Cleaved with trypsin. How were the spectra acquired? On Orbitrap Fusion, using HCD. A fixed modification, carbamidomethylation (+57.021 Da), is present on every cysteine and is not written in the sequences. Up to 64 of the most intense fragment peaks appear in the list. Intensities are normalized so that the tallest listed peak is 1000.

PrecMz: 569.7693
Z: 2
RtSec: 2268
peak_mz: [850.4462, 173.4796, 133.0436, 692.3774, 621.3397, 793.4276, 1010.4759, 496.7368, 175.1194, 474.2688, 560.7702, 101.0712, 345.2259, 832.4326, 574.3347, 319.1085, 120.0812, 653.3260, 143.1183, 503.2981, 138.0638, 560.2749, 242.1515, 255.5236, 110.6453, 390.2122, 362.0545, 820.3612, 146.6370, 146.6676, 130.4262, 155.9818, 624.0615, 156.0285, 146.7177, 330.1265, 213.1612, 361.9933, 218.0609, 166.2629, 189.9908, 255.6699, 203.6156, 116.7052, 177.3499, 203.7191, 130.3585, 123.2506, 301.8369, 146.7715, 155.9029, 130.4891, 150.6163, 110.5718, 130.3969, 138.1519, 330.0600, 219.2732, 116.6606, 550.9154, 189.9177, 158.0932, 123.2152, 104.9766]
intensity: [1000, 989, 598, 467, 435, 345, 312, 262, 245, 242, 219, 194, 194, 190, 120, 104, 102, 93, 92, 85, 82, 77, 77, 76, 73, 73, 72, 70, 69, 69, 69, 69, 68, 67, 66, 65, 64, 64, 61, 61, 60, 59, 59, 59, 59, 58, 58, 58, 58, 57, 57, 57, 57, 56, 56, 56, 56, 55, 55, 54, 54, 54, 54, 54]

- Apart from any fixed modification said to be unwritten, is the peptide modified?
  No modifications to list.

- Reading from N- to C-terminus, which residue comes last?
  Residue: arginine (R).

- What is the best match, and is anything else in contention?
  GACGTAFEAVR, confident, 99%

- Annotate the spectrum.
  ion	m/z
a2	101.07
imm(F)	120.08
imm(C(cam))	133.04
y1-NH3	158.09
y1	175.12
int. CG	218.06
int. CGT	319.11
y3	345.23
y4	474.27
y9-H2O²⁺	496.74
precursor-H2O²⁺	560.77
y5	621.34
y6	692.38
y7	793.43
y8-H2O	832.43
y8	850.45
y9	1010.48

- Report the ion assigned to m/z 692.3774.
  m/z 692.3774 is y6: the last 6 residues (AFEAVR), charge 1+.

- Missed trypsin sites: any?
  Zero.

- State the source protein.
  Adenylyl-sulphate reductase, alpha subunit (aprA, Q72DT2), residues 35 to 45.

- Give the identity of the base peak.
  Peak m/z 850.4462 -> y8: the last 8 residues (GTAFEAVR), charge 1+.